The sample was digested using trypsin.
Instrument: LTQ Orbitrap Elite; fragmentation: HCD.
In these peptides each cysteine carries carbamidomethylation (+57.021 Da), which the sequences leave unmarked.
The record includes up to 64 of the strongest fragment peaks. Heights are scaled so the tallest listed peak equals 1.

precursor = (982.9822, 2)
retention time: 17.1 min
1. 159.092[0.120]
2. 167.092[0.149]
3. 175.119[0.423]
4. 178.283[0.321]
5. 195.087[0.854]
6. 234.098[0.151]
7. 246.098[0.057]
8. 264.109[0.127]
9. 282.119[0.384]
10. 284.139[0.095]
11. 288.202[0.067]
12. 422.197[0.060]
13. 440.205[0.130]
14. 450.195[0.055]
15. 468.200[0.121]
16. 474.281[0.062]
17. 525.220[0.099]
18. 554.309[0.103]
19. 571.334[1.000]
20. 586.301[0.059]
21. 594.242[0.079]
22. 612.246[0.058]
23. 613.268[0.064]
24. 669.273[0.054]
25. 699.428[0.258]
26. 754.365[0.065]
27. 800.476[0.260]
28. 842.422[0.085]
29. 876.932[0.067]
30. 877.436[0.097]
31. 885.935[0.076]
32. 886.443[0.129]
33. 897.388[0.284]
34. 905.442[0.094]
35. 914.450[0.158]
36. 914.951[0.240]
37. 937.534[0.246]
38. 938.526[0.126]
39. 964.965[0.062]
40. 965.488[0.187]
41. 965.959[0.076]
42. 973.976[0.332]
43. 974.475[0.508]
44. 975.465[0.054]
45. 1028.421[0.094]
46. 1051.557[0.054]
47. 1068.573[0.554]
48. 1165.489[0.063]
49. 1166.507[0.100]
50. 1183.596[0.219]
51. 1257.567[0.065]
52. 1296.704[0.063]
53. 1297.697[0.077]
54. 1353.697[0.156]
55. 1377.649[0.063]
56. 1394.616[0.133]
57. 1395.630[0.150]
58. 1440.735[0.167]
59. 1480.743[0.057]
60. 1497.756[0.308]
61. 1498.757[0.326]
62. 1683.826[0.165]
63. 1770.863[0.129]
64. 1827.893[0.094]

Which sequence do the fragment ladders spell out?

For precursor m/z 982.9822 and charge 2+: neutral mass 1963.950 Da.

y ladder as read from the C-terminus, with water plus a proton (19.018) as the base:
y1 175.119: +156.101 = R
y2 288.202: +113.083 = L/I
y3 474.281: +186.079 = W
y4 571.334: +97.053 = P
y5 699.428: +128.094 = K
y6 800.476: +101.048 = T
y7 937.534: +137.058 = H
y8 1068.573: +131.039 = M
y9 1183.596: +115.023 = D
y11 1353.697: +170.101 = perhaps A + V, or G + L/I (order unknown)
y12 1440.735: +87.038 = S
y13 1497.756: +57.021 = G
y14 1683.826: +186.070 = W
y15 1770.863: +87.037 = S
y16 1827.893: +57.030 = G
Final y -> MH+: 137.06 = H

b ions: N-terminus first, starting mass one proton (1.007):
b2 195.087: +194.080 = perhaps G + H (order unknown)
b3 282.119: +87.032 = S
b4 468.200: +186.081 = W
b5 525.220: +57.020 = G
b6 612.246: +87.026 = S
b7 669.273: +57.027 = G
b9 897.388: +228.115 = perhaps D + L/I, or E + V (order unknown)
b10 1028.421: +131.033 = M
b11 1165.489: +137.068 = H
b13 1394.616: +229.127 = perhaps K + T (order unknown)

From b 669.273, y 1183.596 and the neutral mass: 113.10 = L/I

Match = HGSWGSGLDMHTKPWIR, mass (calc.) = 1963.948 Da. The steps do not tell L from I, so the letters chosen there are not shown by the ladders.

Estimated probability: 0.99
Identified fragments: y1 175.119, y2 288.202, y3 474.281, y4 571.334, y5 699.428, y6 800.476, y7 937.534, y8 1068.573, y9 1183.596, y11 1353.697, y12 1440.735, y13 1497.756, y14 1683.826, y14^2 842.422, y15 1770.863, y15^2 885.935, y16 1827.893, y16^2 914.450, b2 195.087, b3 282.119, b4 468.200, b5 525.220, b6 612.246, b7 669.273, b9 897.388, b10 1028.421, b11 1165.489, b13 1394.616, y4-NH3 554.309, y8-NH3 1051.557, y13-NH3 1480.743, y15-H2O^2 876.932, y16-H2O^2 905.442, b3-H2O 264.109, b6-H2O 594.242, a2 167.092, a4 440.205, precursor-H2O^2 973.976, precursor-NH3^2 974.475, int. PW 284.139, imm(W) 159.092, y15-H2O^2 M+1 877.436, y15^2 M+1 886.443, y16^2 M+1 914.951, b13 M+1 1395.630, y13 M+1 1498.757